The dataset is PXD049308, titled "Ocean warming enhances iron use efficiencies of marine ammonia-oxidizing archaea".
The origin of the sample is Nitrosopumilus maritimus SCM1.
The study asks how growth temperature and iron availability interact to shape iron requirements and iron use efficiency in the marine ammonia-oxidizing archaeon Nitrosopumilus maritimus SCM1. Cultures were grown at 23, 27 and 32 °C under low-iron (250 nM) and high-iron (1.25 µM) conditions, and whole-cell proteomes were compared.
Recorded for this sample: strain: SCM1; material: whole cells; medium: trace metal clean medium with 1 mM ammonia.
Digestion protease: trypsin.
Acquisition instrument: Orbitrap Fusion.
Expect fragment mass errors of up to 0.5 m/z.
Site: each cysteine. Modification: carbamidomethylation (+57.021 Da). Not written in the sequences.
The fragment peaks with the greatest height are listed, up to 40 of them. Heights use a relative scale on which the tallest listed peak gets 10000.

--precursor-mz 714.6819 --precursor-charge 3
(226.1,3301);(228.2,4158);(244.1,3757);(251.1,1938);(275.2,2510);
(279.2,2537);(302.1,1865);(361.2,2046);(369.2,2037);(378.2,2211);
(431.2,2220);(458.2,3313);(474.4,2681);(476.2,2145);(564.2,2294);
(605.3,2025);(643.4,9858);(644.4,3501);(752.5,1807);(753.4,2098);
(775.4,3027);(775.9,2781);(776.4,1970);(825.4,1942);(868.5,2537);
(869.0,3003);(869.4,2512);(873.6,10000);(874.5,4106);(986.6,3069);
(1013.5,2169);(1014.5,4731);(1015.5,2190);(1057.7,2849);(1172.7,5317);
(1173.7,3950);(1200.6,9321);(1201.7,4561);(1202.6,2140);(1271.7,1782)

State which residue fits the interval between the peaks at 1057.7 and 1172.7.
The residue mass of aspartate (D) is 115.0, which matches the gap of 115.0.

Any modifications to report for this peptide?
No reportable modification.

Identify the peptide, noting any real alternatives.
ENYSVDYVDAITEPGVDKK
Estimated probability: 0.99

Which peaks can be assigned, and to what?
275.2	y2
643.4	y6
873.6	y8
986.6	y9
1057.7	y10
1172.7	y11
1271.7	y12
775.4	y14++
868.5	y16++
244.1	b2
226.1	b2-H2O
476.2	b4-H2O
644.4	y6 iso1
874.5	y8 iso1
1173.7	y11 iso1

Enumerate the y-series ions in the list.
y2, y6, y8, y9, y10, y11, y12, y14 and y16.